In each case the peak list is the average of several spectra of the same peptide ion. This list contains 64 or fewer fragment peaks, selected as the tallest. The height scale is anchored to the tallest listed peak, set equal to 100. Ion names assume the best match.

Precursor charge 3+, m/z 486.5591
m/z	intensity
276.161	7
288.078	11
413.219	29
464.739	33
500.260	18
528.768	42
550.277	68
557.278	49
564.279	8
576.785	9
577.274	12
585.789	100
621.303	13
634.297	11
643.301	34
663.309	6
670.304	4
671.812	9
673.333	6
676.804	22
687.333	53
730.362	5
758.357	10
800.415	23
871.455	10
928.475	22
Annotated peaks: y12^2+ 585.789 | y4 550.277 | y5 687.333 | y11^2+ 557.278 | y10^2+ 528.768 | y13^2+ 643.301 | y8^2+ 464.739 | y3 413.219 | y6 800.415 | y8 928.475 | y9^2+ 500.260 | y12-NH3^2+ 577.274 | b3 288.078 | y13-H2O^2+ 634.297 | y7 871.455 | y12-H2O^2+ 576.785 | y14^2+ 671.812 | y2 276.161 | y5-NH3 670.304
Proposed sequence: DGDGGGAGALHHHTR
P(correct): 99%
Calculated monoisotopic mass: 1456.6556 Da; Cleavages seen: 13 of 14; Residues the ladder does not order: T14-R15

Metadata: The specimen is from Zea mays. Fragmented by CID.